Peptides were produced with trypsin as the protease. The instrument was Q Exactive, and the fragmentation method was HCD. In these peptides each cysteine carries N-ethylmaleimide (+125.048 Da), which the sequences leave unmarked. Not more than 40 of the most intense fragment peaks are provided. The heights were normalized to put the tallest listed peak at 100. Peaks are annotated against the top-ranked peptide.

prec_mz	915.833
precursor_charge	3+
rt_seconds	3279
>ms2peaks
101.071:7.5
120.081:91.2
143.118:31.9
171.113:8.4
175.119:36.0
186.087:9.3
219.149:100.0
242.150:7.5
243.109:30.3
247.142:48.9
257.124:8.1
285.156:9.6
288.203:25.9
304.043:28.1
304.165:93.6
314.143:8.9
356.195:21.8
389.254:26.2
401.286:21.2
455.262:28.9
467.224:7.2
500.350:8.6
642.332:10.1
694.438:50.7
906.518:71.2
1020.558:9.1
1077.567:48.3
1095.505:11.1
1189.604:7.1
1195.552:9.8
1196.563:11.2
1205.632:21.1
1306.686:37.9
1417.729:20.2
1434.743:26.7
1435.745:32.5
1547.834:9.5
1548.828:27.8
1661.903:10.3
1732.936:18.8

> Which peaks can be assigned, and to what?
{"175.119": "y1", "288.203": "y2", "401.286": "y3", "500.350": "y4", "694.438": "y6", "906.518": "y8", "1020.558": "y9", "1077.567": "y10", "1205.632": "y11", "1306.686": "y12", "1434.743": "y13", "1547.834": "y14", "247.142": "b2", "304.165": "b3", "1417.729": "y13-NH3", "642.332": "b6-NH3", "219.149": "a2", "143.118": "internal-GI-CO", "171.113": "internal-GI", "186.087": "internal-GQ", "242.150": "internal-LQ", "243.109": "internal-NQ", "257.124": "internal-QAG", "285.156": "internal-GIN", "356.195": "internal-INQ", "101.071": "Imm-Q", "120.081": "Imm-F", "1435.745": "y13 iso1"}

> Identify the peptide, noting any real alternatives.
FVGINQAGQVALLQTQGNPDGHVILR (99%)

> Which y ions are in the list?
y1, y2, y3, y4, y6, y8, y9, y10, y11, y12, y13 and y14.

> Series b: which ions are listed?
b2 and b3.